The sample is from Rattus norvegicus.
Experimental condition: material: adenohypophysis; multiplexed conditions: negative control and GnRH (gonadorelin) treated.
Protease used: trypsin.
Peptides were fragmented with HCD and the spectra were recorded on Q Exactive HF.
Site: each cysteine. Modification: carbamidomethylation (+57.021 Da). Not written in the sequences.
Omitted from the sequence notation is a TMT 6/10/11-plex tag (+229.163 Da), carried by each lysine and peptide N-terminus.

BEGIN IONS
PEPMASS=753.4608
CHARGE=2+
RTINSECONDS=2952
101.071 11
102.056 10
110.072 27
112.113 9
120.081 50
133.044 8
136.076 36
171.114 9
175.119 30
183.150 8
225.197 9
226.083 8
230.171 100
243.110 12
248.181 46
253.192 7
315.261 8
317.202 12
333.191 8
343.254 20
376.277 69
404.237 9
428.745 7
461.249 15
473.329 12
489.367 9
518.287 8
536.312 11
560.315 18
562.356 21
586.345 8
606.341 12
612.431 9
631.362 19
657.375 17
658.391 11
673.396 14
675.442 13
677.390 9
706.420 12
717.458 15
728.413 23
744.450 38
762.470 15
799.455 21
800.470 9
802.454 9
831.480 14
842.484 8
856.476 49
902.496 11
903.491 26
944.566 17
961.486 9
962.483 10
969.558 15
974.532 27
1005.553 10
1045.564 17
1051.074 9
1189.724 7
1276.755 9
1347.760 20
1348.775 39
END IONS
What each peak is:
y1 +K	376.277
y2 +W	562.356
y3 +L	675.442
y4 +S	762.470
y9	1189.724
b1 +S	317.202
b2 +S	404.237
b3 +G	461.249
b4 +G	518.287
b5 +L	631.362
b6 +L	744.450
b7 +S	831.480
b8 +L	944.566
whole tag	230.171
Match: SSGGLLSLWK (confident, 99%)
Modified residues: only the fixed ones; Chemical formula: C64[13C]8H118N14[15N]2O18; Measured neutral mass: 1504.907 Da; Stretches of unproven order: none
Another precursor seems to contribute: LNEAAAGLNQAATELVQASR, 3+, precursor 752.75. Ions: y1 175.119, y3 333.191, y5 560.315, b3 586.345, b4 657.375, b5 728.413, b6 799.455, b7 856.476, y8 903.491, b8 969.558, y9 974.532, y10 1045.564